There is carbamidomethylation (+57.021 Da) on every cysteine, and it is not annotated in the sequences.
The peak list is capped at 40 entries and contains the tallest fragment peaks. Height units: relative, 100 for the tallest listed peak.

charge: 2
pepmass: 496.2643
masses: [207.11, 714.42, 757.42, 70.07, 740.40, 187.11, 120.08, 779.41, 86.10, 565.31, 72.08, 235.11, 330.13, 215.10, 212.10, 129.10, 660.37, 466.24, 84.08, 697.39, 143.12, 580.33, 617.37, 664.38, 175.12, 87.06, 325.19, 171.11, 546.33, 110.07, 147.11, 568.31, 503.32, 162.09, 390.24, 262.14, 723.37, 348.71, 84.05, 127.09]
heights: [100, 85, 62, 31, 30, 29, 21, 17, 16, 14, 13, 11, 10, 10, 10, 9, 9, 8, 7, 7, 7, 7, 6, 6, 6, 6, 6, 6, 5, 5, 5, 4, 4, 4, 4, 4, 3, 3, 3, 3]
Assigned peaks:
mz,ion
175.12,y1
757.42,y7
235.11,b2
740.40,y7-NH3
207.11,a2
143.12,int AV-CO
171.11,int AV
187.11,int VS
70.07,immonium P
72.08,immonium V
84.05,immonium E-H2O
120.08,immonium F
ID: SFAVSVEPR (0.65)
Observed mass: 990.514 Da

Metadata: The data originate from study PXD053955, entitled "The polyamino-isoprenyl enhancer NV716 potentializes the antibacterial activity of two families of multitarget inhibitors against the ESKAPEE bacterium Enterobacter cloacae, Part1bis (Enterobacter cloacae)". Species of origin: Enterobacter cloacae. Experimental condition: strain: ATCC 23355; material: cell lysate; extract: streptavidin enrichment of click-labelled proteins. Cleaved with trypsin. Instrument used: Q Exactive Plus. Charge deconvolution was applied to those fragments whose charge was readable.